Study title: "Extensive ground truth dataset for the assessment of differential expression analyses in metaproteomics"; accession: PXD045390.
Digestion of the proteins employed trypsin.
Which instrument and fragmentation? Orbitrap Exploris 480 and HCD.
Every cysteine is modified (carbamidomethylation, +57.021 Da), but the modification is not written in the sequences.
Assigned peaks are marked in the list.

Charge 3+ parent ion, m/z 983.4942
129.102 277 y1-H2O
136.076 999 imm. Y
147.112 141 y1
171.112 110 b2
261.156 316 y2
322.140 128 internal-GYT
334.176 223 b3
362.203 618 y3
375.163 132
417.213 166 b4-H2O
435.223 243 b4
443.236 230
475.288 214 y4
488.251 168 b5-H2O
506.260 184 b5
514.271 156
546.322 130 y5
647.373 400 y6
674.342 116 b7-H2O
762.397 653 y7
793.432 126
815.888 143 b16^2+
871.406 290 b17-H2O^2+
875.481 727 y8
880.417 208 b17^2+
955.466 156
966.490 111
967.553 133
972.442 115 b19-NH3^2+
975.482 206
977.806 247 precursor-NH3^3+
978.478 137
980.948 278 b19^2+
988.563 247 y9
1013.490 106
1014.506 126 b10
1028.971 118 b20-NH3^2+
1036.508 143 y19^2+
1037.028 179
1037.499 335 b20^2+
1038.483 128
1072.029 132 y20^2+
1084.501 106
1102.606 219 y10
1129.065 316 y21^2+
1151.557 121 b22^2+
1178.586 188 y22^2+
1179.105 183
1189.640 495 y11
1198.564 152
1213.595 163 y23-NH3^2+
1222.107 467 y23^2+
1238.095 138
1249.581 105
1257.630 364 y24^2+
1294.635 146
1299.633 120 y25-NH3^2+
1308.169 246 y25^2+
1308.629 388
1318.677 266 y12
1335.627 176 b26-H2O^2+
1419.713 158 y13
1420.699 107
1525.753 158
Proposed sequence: LGYTASVNAHKGDTNTESNLIDTAITNK
Conf.: almost certain, 99%
Modified residues: none; Calculated monoisotopic mass: 2947.4523 Da; Backbone bonds with an ion: 22 of 27; Order not fixed by the main ion series: L1-G2, K11-N15